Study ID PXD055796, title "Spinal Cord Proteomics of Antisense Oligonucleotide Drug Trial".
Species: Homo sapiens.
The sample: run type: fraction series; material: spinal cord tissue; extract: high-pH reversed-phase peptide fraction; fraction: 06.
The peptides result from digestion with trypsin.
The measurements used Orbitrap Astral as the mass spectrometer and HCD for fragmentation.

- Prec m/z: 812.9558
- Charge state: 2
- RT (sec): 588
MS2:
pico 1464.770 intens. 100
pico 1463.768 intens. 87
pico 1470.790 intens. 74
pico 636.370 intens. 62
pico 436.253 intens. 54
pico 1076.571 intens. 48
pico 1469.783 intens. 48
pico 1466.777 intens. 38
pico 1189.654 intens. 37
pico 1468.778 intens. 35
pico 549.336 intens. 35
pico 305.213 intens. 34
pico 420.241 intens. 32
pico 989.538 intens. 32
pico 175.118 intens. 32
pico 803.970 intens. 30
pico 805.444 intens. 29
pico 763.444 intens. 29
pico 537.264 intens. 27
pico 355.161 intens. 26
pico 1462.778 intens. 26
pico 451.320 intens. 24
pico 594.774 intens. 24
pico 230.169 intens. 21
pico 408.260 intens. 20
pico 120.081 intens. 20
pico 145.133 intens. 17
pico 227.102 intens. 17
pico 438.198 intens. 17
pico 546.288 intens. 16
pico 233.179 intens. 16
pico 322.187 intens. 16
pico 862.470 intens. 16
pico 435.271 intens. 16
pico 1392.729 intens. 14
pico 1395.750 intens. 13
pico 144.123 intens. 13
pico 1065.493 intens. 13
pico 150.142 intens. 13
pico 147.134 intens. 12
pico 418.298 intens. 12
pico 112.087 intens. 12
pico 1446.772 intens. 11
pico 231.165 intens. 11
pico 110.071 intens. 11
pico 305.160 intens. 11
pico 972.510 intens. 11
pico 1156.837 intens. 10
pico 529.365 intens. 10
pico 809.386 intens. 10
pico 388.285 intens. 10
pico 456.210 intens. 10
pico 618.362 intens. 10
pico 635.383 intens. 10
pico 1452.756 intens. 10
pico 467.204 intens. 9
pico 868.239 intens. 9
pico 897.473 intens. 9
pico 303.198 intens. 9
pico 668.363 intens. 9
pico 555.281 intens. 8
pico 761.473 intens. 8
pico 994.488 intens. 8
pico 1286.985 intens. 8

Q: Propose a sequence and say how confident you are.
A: [+304.2071]-MLSPEQTVIFR (confidence 99%)

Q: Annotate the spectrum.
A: 112.087: R-NH3 immonium | 120.081: F immonium | 175.118: y1 | 305.160: y2-NH3 | 305.213: cleaved tag | 322.187: y2 | 355.161: internal PEQ | 408.260: a1 | 435.271: y3 | 436.253: b1 | 456.210: internal PEQT | 549.336: b2 | 618.362: b3-H2O | 635.383: y5 | 636.370: b3 | 668.363: internal PEQTVI | 763.444: y6 | 862.470: b5 | 972.510: b6-H2O | 989.538: y8 | 1076.571: y9 | 1189.654: y10